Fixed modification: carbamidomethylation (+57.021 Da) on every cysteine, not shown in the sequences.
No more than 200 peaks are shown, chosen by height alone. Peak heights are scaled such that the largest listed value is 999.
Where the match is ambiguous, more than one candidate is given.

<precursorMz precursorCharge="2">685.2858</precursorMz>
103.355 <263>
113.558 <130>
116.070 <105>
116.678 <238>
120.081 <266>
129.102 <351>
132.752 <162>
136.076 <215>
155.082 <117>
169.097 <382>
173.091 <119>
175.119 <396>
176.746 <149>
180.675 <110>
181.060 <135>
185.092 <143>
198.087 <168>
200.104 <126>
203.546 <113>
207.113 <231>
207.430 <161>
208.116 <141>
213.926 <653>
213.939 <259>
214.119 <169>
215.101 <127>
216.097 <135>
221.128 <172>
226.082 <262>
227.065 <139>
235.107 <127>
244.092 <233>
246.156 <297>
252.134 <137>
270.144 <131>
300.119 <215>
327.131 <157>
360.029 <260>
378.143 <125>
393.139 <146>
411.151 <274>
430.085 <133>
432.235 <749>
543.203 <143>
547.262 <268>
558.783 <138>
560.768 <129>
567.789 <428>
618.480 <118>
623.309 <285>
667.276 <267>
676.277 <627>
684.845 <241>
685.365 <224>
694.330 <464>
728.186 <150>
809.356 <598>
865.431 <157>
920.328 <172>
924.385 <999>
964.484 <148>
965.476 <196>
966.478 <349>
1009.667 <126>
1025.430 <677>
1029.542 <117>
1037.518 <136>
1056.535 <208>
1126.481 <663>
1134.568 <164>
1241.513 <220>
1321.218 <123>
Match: QDTTDDFDWAR
Probability correct: 99%
Runners-up: -
Modified residues: none; Elemental formula: C58H80N16O23; Calculated monoisotopic mass: 1368.5582 Da; Precursor error: -0.9 ppm; Bonds covered: 10 of 10; Protein: MAM and LDL-receptor class A domain-containing protein 1 (MALRD1, A0A2B4S394); Position in protein: 871-881; Species: Stylophora pistillata; Neutral mass: 1368.557 Da; Order not fixed by the main ion series: none
Labelled peaks: y1 175.119 | y2 246.156 | y3 432.235 | y4 547.262 | y5 694.330 | y6 809.356 | y7 924.385 | y8 1025.430 | y9 1126.481 | y10 1241.513 | b2 244.092 | b2-H2O 226.082 | b2-NH3 227.065 | b3-H2O 327.131 | b5-H2O 543.203 | b8-H2O 920.328 | a2 216.097 | prec-H2O^2+ 676.277 | F immonium 120.081

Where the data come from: The biological source of the sample is Stylophora pistillata. Conditions of this sample: material: skeleton (cleaned skeletal powder); treatment: BS3 cross-linking; extract: EDTA-soluble skeletal organic matrix. Digestion of the proteins employed trypsin. MS/MS acquired on Q Exactive HF.